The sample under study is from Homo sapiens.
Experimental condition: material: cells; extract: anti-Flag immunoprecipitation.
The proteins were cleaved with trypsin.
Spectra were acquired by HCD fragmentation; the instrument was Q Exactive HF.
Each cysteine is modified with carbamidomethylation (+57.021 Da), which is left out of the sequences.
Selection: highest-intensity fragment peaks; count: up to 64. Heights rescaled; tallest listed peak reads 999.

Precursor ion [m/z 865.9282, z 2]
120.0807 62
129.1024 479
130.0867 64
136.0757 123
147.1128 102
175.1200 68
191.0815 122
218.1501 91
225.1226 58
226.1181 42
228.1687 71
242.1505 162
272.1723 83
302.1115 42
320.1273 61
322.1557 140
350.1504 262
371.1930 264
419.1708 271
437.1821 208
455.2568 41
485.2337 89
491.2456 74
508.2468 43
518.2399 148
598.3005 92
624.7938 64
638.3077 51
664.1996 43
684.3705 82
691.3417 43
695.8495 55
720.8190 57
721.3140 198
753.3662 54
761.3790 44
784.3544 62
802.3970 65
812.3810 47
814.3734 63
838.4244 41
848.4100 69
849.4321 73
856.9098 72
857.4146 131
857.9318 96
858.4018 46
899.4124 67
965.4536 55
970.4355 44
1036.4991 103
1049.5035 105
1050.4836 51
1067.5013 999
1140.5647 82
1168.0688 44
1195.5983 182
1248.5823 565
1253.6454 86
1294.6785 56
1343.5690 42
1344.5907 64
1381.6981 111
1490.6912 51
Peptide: YWSVKPASSSFGSEAK, secure
Mods: none
Monoisotopic mass: 1729.8312 Da
Precursor error: +6.2 ppm
Bond coverage: 10 of 15
Protein: Ribosomal biogenesis protein LAS1L (LAS1L, Q9Y4W2)
Position in protein: 536-551
Precursor neutral mass: 1729.842 Da
Specificity: one end was not made by the enzyme
Order taken from the database: Y1-W2, P6-A7, G12-E14
Fragment assignments:
m/z 1067.50: y11
m/z 129.10: y1-H2O
m/z 419.17: b3-H2O
m/z 350.15: b2
m/z 437.18: b3
m/z 1195.60: y12
m/z 518.24: b4-H2O
m/z 322.16: a2
m/z 857.41: precursor-NH3^2+
m/z 136.08: immonium Y
m/z 1381.70: y14
m/z 147.11: y1
m/z 598.30: y12^2+
m/z 218.15: y2
m/z 491.25: y5
m/z 856.91: precursor-H2O^2+
m/z 228.17: int(VK)
m/z 899.41: y9
m/z 130.09: y1-NH3
m/z 784.35: b15-NH3^2+
m/z 120.08: immonium F
m/z 1294.68: y13
m/z 1050.48: y11-NH3
m/z 638.31: y6
m/z 812.38: y8